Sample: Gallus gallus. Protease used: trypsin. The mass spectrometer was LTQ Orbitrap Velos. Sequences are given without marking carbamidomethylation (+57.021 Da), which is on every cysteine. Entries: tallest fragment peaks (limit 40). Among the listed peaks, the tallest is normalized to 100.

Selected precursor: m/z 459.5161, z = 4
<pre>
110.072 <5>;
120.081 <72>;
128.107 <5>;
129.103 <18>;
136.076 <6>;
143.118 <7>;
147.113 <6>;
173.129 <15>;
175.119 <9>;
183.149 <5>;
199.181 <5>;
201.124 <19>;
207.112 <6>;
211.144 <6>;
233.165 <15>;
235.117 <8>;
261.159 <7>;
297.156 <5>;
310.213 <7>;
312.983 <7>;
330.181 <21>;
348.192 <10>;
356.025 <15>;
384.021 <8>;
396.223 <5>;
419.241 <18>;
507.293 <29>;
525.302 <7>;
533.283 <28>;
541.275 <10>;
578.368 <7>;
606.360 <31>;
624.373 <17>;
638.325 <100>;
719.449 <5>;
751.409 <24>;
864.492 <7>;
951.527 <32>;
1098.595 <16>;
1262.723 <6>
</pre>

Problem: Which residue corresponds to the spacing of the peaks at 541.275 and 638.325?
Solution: Difference 97.050, in line with proline (P) (residue mass 97.053).

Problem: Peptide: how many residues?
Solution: 16 residues in total.

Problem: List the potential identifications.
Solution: EGKPLVLFSLLPHEQK (prob. 99%)

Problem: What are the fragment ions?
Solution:
638.325 y5
120.081 immonium F
951.527 y8
606.360 b6-H2O
507.293 b5-H2O
751.409 y6
330.181 int(LFS-H2O)
201.124 int(SL)
129.103 y1-H2O
624.373 b6
1098.595 y9
173.129 int(SL-CO)
233.165 int(LF-CO)
541.275 y4
348.192 int(LFS)
235.117 int(PH)
310.213 int(PLV)
261.159 int(LF)
864.492 y7
525.302 b5
211.144 int(PL)
147.113 y1
719.449 b7-H2O
183.149 int(PL-CO)
110.072 immonium H
297.156 b3-H2O